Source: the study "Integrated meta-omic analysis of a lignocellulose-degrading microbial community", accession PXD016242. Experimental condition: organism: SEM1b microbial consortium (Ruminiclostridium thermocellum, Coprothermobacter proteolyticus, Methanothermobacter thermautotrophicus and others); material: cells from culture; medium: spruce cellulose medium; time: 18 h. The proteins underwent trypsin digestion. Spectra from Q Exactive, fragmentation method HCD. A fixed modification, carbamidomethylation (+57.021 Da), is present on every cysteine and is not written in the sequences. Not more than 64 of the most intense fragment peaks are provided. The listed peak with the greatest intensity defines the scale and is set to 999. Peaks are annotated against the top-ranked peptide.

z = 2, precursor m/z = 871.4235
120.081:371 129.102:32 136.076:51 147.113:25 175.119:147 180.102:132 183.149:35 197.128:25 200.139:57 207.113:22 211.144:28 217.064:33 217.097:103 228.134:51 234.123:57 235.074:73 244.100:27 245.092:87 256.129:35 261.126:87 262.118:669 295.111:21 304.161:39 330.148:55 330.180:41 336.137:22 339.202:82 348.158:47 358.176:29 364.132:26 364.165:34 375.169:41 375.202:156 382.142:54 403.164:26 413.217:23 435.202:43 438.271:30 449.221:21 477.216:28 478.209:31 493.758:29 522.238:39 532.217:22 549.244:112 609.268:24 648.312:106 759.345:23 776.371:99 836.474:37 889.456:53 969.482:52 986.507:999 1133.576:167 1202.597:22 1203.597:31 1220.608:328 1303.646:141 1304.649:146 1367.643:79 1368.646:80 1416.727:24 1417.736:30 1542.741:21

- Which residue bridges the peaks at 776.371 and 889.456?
  Here the gap is 113.085, a match for leucine or isoleucine (L/I) with its residue mass of 113.084.

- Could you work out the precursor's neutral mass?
  By the relation M = (m/z − 1.00728) × 2, M is 1740.832 Da.

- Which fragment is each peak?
  175.12: y1 +R
304.16: y2 +E
435.20: y3 +M
549.24: y4 +N
648.31: y5 +V
776.37: y6 +Q
889.46: y7 +L
986.51: y8 +P
493.76: y8^2+
1133.58: y9 +F
1220.61: y10 +S
1367.64: y11 +M[Oxidation]
262.12: b2 +FN
375.20: b3 +I
522.24: b4 +M[Oxidation]
609.27: b5 +S
532.22: y4-NH3
759.35: y6-NH3
969.48: y8-NH3
1202.60: y10-H2O
1303.65: y11-CH4SO
1416.73: y12-CH4SO
245.09: b2-NH3
358.18: b3-NH3
234.12: a2
183.15: internal PL-CO
200.14: internal NI-CO
211.14: internal PL
217.06: internal M[Oxidation]S-H2O
228.13: internal NI
235.07: internal M[Oxidation]S
261.13: internal IM[Oxidation]
330.15: internal IM[Oxidation]S-H2O
339.20: internal PLQ
348.16: internal IM[Oxidation]S
364.13: internal M[Oxidation]SF-H2O
375.17: internal NIM[Oxidation]
382.14: internal M[Oxidation]SF
438.27: internal PLQV
120.08: immonium F
1203.60: y10-H2O iso1
1304.65: y11-CH4SO iso1
1368.65: y11 iso1
1417.74: y12-CH4SO iso1

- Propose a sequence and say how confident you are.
    FNIM[Oxidation]SFPLQVNMER 99%

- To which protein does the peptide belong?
  Lipoprotein (Cthe_1098, A3DEF1, Acetivibrio thermocellus), residues 320 to 333.